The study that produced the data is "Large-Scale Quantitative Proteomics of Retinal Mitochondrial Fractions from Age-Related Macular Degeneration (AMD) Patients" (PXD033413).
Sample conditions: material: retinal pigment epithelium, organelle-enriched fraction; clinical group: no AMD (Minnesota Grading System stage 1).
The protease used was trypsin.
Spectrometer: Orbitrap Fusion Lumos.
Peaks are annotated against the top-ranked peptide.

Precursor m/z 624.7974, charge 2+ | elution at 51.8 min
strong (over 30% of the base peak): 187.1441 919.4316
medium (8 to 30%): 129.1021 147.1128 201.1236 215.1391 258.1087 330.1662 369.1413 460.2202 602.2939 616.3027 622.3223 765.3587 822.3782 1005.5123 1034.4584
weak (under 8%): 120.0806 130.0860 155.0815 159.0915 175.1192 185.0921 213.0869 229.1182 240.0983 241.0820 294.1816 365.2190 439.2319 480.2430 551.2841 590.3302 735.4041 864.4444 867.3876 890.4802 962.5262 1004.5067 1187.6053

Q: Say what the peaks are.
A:
175.1192	y(1)
439.2319	y(3)
602.2939	y(4)
765.3587	y(5)
822.3782	y(6)
919.4316	y(7)
460.2202	y(7)++
1034.4584	y(8)
215.1391	b(2)
330.1662	b(3)
187.1441	a(2)
155.0815	internal PG
185.0921	internal DP-CO
201.1236	internal LD-CO
213.0869	internal DP
229.1182	internal LD

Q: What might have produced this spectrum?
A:
* TLDPGYYTYR | very strong, 99%

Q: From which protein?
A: Receptor for retinol uptake STRA6 (STRA6, Q9BX79), residues 558 to 567.

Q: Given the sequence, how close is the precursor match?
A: Error -1.6 ppm vs. calculated m/z 624.7984.

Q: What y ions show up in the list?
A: y1, y3, y4, y5, y6, y7 and y8.

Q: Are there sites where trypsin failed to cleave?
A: None.